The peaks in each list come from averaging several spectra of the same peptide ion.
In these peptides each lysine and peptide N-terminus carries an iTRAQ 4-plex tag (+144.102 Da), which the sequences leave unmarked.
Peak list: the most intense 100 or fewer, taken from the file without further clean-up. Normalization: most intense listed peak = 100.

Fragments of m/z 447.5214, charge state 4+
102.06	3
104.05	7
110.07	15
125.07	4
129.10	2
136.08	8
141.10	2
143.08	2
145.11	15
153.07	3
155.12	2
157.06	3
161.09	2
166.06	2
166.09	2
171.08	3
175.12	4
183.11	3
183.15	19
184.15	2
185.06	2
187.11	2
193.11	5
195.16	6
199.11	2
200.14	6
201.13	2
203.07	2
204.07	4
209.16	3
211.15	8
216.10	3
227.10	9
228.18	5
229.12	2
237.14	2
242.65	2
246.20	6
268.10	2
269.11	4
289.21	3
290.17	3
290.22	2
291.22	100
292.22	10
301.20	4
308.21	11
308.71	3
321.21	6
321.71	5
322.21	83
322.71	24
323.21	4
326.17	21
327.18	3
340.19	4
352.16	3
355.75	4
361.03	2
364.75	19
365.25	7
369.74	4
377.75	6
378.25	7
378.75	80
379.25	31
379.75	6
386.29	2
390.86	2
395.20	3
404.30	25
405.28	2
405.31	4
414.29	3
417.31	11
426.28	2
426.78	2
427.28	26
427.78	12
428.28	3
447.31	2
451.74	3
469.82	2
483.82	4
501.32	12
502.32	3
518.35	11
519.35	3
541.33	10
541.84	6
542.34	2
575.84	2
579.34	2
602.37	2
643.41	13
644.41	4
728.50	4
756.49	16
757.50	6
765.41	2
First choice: KPEIPIDSTNIK
Match confidence: 99%
Mods: only the fixed ones; Share of listed intensity explained: 74%; Bonds covered: 9 of 11; Order not shown by the fragments: P2-E3, S8-T9
Fragment matches:
ion	m/z
immonium E	102.06
cleaved tag	145.11
IP-CO internal	183.15
IP-CO internal 13C	184.15
DS-H2O internal	185.06
PE-CO internal	199.11
ID-CO internal	201.13
DS internal	203.07
b1^2	209.16
IP internal	211.15
TN internal	216.10
PE internal	227.10
ID internal	229.12
y1	291.22
y1 13C	292.22
b3^2	322.21
b3^2 13C	322.71
b3^2 13C2	323.21
PID internal	326.17
PID internal 13C	327.18
PEI internal	340.19
b4-H2O^2	369.74
b4^2	378.75
b4^2 13C	379.25
b4^2 13C2	379.75
y2-H2O	386.29
y2	404.30
y2 13C	405.31
b1	417.31
b5^2	427.28
b5^2 13C	427.78
b5^2 13C2	428.28
b6^2	483.82
y3-NH3	501.32
y3-NH3 13C	502.32
y3	518.35
y3 13C	519.35
b7^2	541.33
b7^2 13C	541.84
b7^2 13C2	542.34
b8-H2O^2	575.84
y4-NH3	602.37
b3	643.41
b3 13C	644.41
a4	728.50
b4	756.49
b4 13C	757.50

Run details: Material from Plasmodium falciparum was analysed. Fragmentation used: HCD.